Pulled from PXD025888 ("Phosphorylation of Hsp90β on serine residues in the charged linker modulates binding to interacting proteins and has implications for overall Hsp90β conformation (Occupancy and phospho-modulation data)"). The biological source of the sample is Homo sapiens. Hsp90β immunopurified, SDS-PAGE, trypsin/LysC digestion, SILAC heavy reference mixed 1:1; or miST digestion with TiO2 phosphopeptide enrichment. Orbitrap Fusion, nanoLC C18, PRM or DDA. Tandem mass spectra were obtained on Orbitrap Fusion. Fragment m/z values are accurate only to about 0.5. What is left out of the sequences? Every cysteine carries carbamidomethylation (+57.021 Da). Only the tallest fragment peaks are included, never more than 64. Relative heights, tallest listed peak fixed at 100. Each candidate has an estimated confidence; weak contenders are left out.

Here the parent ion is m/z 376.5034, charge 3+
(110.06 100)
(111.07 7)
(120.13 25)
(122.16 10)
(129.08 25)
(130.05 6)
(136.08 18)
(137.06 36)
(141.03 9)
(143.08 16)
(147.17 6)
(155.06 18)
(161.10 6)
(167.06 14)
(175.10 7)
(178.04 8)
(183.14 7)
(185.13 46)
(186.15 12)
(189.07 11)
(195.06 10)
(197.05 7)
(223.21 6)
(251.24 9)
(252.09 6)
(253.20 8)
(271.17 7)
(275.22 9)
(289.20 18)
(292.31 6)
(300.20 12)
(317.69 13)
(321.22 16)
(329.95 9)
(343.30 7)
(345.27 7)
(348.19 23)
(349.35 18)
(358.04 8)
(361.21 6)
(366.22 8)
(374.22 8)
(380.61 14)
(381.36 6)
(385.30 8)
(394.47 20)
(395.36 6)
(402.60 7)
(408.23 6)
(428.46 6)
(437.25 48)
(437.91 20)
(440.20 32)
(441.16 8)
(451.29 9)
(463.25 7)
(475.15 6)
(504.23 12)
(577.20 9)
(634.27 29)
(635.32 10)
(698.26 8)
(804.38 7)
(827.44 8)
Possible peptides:
- MGAGLGHGM[+15.9949]DR[+10.0083], probability 0.98
Elemental formula: C37[13C]6H72N12[15N]4O15S2; Intensity explained: 25%; Precursor neutral mass: 1126.488 Da
Annotated peaks: 110.06: immonium H, 161.10: a2, 167.06: y1-H2O, 185.13: y1, 189.07: b2, 300.20: y2, 321.22: y5^2+, 504.23: y4, 698.26: y6